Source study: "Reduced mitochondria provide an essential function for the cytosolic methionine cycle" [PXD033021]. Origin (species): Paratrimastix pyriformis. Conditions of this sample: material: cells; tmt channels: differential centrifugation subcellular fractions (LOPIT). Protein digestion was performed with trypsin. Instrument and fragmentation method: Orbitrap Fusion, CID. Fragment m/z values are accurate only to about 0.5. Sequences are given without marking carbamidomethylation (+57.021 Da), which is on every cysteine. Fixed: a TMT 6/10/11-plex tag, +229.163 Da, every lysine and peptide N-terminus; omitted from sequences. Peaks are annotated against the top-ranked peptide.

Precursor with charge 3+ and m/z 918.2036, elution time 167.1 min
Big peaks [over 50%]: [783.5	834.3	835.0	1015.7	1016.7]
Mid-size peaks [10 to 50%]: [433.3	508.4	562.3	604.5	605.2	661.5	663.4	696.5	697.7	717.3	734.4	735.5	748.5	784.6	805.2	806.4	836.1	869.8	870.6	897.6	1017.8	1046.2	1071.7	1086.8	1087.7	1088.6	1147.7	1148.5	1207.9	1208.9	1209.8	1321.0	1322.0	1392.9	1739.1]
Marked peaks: 433.3: y2 +GK, 562.3: y3 +E, 663.4: y4 +T, 734.4: y5 +A, 1015.7: y8 +PIA, 508.4: y8++, 1086.8: y9 +A, 783.5: b5, 604.5: b9++, 696.5: b11++ +LA, 834.3: b13++ +QM(ox), 869.8: b14++ +A, 717.3: y12++ or y5-NH3, 735.5: y5 isotope, 784.6: b5 isotope, 1087.7: y9 isotope
Matches:
#1 LVELVPDLVLAQM(ox)APIAATEGK (90%)
Modified residues: oxidation on M13; Molecular formula: C119[13C]8H216N26[15N]2O36S; Monoisotopic mass: 2751.5862 Da; Error: +1.0 ppm; Share of listed intensity explained: 48%; Cleavages seen: 9 of 21; Organism: Paratrimastix pyriformis; Measured neutral mass: 2751.589 Da; Residues the ladder does not order: L1-V5, P6-V9, L10-A11, Q12-M13, P15-A17, G21-K22